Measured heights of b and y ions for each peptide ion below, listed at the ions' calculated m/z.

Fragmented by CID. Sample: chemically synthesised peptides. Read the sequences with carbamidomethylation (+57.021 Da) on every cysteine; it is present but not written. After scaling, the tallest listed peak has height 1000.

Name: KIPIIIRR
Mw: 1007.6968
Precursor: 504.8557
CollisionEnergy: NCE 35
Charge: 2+
mz: [175.119,242.186,279.198,283.207,331.220,335.740,339.239,384.266,440.808,444.304,452.323,557.388,565.407,670.472,678.491,767.525,834.592,880.609]
ab: [48,20,9,4,10,6,2,1000,105,22,8,36,5,13,8,173,78,8]
ann: ["y1","b2","y4 2+","b5 2+","y2","y5 2+","b3","y6 2+","y7 2+","y3","b4","y4","b5","y5","b6","y6","b7","y7"]

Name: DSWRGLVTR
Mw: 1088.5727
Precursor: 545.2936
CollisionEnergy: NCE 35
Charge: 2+
mz: [175.119,203.066,273.127,273.174,276.167,301.638,351.224,358.180,375.235,389.146,407.714,444.264,458.238,487.780,488.319,545.341,602.268,701.442,715.352,814.421,887.521,915.468]
ab: [37,3,1,1,15,1,9,11,24,3,1,35,5,1000,1000,1,3,1,19,47,6,41]
ann: ["y1","b2","b4 2+","y5 2+","y2","b5 2+","y6 2+","b6 2+","y3","b3","b7 2+","y7 2+","b8 2+","y8 2+","y4","y5","b5","y6","b6","b7","y7","b8"]

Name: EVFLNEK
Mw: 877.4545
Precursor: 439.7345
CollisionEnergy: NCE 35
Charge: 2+
mz: [147.113,229.118,252.145,276.155,325.679,375.213,376.187,390.198,489.271,503.282,603.314,650.351,732.356,749.419]
ab: [21,75,2,229,795,46,25,1000,8,455,7,496,7,2]
ann: ["y1","b2","y4 2+","y2","y5 2+","y6 2+","b3","y3","b4","y4","b5","y5","b6","y6"]

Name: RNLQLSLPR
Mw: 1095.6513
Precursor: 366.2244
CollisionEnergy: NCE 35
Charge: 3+
mz: [136.589,175.119,192.621,193.132,236.648,256.651,271.151,272.172,293.190,313.193,356.709,357.219,384.235,385.256,413.251,413.761,461.777,470.782,472.288,512.294,585.372,625.378,712.410,713.430,825.494,826.515]
ab: [9,13,4,20,188,583,63,469,306,646,342,161,196,422,253,253,2,5,1000,631,436,150,28,8,3,2]
ann: ["y2 2+","y1","b3 2+","y3 2+","y4 2+","b4 2+","b2","y2","y5 2+","b5 2+","b6 2+","y6 2+","b3","y3","b7 2+","y7 2+","b8 2+","y8 2+","y4","b4","y5","b5","b6","y6","b7","y7"]

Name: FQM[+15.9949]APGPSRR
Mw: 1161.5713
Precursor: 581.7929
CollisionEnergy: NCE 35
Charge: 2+
mz: [175.119,276.134,286.667,331.220,335.193,370.712,418.252,423.170,444.229,494.207,508.259,515.305,572.326,648.281,669.379,740.416,745.334,832.366,887.452,988.467,1015.510]
ab: [37,105,14,15,54,54,13,50,59,80,53,67,1000,9,115,47,12,6,12,71,13]
ann: ["y1","b2","y5 2+","y2","y6 2+","y7 2+","y3","b3","y8 2+","b4","y9 2+","y4","y5","b6","y6","y7","b7","b8","y8","b9","y9"]

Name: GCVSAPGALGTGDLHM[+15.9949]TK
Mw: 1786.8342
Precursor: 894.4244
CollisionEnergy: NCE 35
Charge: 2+
mz: [317.128,395.196,404.160,475.197,532.255,572.250,580.292,608.803,629.271,645.339,657.330,692.848,697.330,700.308,736.364,760.366,770.848,785.898,813.392,817.387,821.372,865.914,870.414,918.435,971.461,975.456,1028.483,1088.541,1143.510,1159.578,1216.599,1256.594,1313.652,1384.689,1393.653,1471.721,1540.688,1570.789,1641.736]
ab: [14,40,12,70,50,8,6,10,9,113,506,132,4,47,124,18,8,74,95,89,20,10,21,60,21,357,5,194,42,55,62,22,1000,56,48,66,17,8,3]
ann: ["b3","y3","b4","b5","y4","b6","y11 2+","y12 2+","b7","y5","y13 2+","y14 2+","b15 2+","b8","y15 2+","y6","b16 2+","y16 2+","b9","y7","b17 2+","y17 2+","b10","y8","b11","y9","b12","y10","b13","y11","y12","b14","y13","y14","b15","y15","b16","y16","b17"]

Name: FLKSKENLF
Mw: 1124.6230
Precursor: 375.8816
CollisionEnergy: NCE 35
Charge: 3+
mz: [166.086,195.131,261.160,279.170,302.694,325.679,367.216,369.195,389.255,393.213,424.237,433.243,476.287,480.779,489.785,522.256,604.382,650.351,733.424,737.383,847.467]
ab: [520,1,147,31,11,3,141,5,14,3,82,138,14,1000,93,3,8,1,6,1,1]
ann: ["y1","b3 2+","b2","y2","b5 2+","y5 2+","b6 2+","y6 2+","b3","y3","b7 2+","y7 2+","b4","b8 2+","y8 2+","y4","b5","y5","b6","y6","b7"]

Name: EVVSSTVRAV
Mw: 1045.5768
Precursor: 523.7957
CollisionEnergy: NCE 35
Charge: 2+
mz: [189.123,229.118,273.174,316.690,328.187,345.224,360.206,409.740,415.219,429.738,444.293,459.274,465.256,502.251,545.341,603.298,632.373,702.367,719.405,818.473,858.468,917.541,929.505]
ab: [79,293,5,4,134,330,37,1000,199,90,351,27,415,218,752,55,639,86,798,528,65,11,145]
ann: ["y2","b2","y5 2+","y6 2+","b3","y3","y7 2+","y8 2+","b4","b8 2+","y4","y9 2+","b9 2+","b5","y5","b6","y6","b7","y7","y8","b8","y9","b9"]

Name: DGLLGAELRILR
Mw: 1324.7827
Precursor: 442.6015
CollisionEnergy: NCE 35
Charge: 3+
mz: [173.056,175.119,201.147,279.198,286.140,288.203,335.740,399.224,400.261,401.287,435.780,456.245,463.259,464.290,520.832,527.282,557.388,576.343,577.374,605.885,656.325,769.409,1038.594]
ab: [10,1,1,2,204,2,19,134,46,10,30,7,3,924,1000,4,1,1,34,5,3,1,1]
ann: ["b2","y1","y3 2+","y4 2+","b3","y2","y5 2+","b4","y6 2+","y3","y7 2+","b5","b9 2+","y8 2+","y9 2+","b6","y4","b11 2+","y10 2+","y11 2+","b7","b8","b10"]

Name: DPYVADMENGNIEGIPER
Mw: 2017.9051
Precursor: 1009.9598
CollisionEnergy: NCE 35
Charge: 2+
mz: [376.150,401.214,475.219,492.759,514.298,546.256,571.320,614.302,661.283,679.822,700.362,737.336,792.323,813.446,822.388,921.366,927.489,952.446,984.511,1035.409,1092.430,1098.554,1206.473,1227.596,1319.557,1358.637,1448.600,1473.664,1505.621,1544.701,1618.705,1643.769,1806.833,1844.801]
ab: [47,854,96,20,82,76,196,24,72,27,244,20,145,102,58,153,126,98,169,74,28,157,38,167,223,121,154,167,40,171,1000,103,11,14]
ann: ["b3","y3","b4","y9 2+","y4","b5","y5","y11 2+","b6","y12 2+","y6","y13 2+","b7","y7","y15 2+","b8","y8","y17 2+","y9","b9","b10","y10","b11","y11","b12","y12","b13","y13","b14","y14","b15","y15","y16","b17"]

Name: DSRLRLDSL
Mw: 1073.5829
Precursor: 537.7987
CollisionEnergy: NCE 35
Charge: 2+
mz: [203.066,219.134,236.629,314.680,334.161,358.719,371.222,428.735,436.769,447.245,480.285,603.346,628.353,716.430,741.437,856.464,872.531,943.496]
ab: [10,22,1,39,2,1,532,1000,27,4,764,30,7,64,2,4,1,2]
ann: ["b2","y2","b4 2+","b5 2+","y3","y6 2+","b6 2+","b7 2+","y7 2+","y4","y8 2+","y5","b5","y6","b6","b7","y7","b8"]

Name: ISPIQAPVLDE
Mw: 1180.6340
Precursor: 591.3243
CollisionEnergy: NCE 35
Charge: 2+
mz: [201.123,263.087,298.176,376.171,411.260,475.240,539.319,572.293,610.356,643.330,707.409,771.388,806.477,884.472,919.561,981.525,1034.588,1068.557]
ab: [6,103,17,93,124,21,799,700,618,1000,19,259,161,3,191,6,93,2]
ann: ["b2","y2","b3","y3","b4","y4","b5","y5","b6","y6","b7","y7","b8","y8","b9","y9","b10","y10"]